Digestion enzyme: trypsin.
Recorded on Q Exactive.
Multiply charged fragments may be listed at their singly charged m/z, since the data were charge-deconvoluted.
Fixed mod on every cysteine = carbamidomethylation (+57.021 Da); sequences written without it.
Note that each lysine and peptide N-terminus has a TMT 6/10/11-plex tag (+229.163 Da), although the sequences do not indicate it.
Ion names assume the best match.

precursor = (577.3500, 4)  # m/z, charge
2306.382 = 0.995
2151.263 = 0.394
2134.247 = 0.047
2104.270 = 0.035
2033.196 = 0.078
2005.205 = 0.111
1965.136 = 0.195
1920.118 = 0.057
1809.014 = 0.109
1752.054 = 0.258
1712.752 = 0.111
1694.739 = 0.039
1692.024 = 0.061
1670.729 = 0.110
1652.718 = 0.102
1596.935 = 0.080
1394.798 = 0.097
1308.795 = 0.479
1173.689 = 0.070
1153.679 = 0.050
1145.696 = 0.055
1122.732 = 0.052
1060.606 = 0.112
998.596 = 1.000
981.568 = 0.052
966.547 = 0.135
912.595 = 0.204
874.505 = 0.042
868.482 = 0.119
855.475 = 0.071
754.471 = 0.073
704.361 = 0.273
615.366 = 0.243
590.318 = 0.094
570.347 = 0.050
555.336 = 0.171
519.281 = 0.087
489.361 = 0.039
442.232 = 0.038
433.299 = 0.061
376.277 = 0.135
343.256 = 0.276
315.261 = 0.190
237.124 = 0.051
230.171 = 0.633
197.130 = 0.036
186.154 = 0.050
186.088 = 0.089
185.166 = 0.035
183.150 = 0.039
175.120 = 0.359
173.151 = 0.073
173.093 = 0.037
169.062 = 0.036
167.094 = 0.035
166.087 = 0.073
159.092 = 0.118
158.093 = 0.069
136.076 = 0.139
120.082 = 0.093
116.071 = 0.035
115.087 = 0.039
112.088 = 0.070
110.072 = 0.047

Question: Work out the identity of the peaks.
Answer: immonium R-NH3 (112.09) | y1-NH3 (158.09) | y1 (175.12) | cleaved tag (230.17) | a1 (315.26) | b1 (343.26) | b3 (555.34) | internal PDK (570.35) | y5 (615.37) | y8-NH3 (868.48) | b4 (912.60) | y9-NH3 (981.57) | y9 (998.60) | b6 (1122.73) | b8 (1308.80) | y13 (1394.80) | b12 (1692.02) | y14 (1752.05) | b14 (1920.12) | a15 (2005.21) | b15 (2033.20) | p (2306.38)

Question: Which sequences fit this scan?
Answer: LPDKPLADIGGRPMIVR
Confidence: almost certain

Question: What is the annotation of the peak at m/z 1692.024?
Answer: Assignment for m/z 1692.024: b12, i.e. the first 12 residues (LPDKPLADIGGR), charge 1+.

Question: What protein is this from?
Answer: 3-deoxy-manno-octulosonate cytidylyltransferase (kdsB, Q0KE19), residues 19 to 35.

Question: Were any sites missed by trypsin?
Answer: Zero.